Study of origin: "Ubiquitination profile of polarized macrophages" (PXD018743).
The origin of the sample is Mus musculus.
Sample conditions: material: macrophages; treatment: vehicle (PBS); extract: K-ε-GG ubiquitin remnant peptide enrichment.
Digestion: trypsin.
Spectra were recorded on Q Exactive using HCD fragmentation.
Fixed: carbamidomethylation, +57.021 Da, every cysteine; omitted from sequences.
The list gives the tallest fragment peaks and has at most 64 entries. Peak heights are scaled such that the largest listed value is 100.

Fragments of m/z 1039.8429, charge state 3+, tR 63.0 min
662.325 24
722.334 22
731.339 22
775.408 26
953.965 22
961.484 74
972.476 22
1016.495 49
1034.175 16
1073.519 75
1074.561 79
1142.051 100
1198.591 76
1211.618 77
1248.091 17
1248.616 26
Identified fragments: 662.325 y6, 775.408 y7, 961.484 y8, 1074.561 y9, 1211.618 y10, 1016.495 y18²⁺, 1073.519 y19²⁺, 1142.051 y20²⁺, 1198.591 y21²⁺, 722.334 b7, 972.476 b9, 953.965 b18²⁺, 1248.091 b23-H2O²⁺, 1248.616 b23-NH3²⁺, 1034.175 precursor-NH3³⁺
Leading candidate: SGDSYLVLHNGPEEASHLHLWIGQQSSR (prob. 90%)
Modified residues: none
Formula: C136H205N41O44
Calculated mass: 3116.5064 Da
Mass error: +0.1 ppm
Matched intensity: 97%
Cleavages seen: 9 of 27
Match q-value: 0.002
Protein match: Macrophage-capping protein (Capg, P24452)
Location: 44-71
Taxon: Mus musculus
Cleavage: one end was not made by the enzyme
Residues the ladder does not order: S1-V7, G11-L18, G23-R28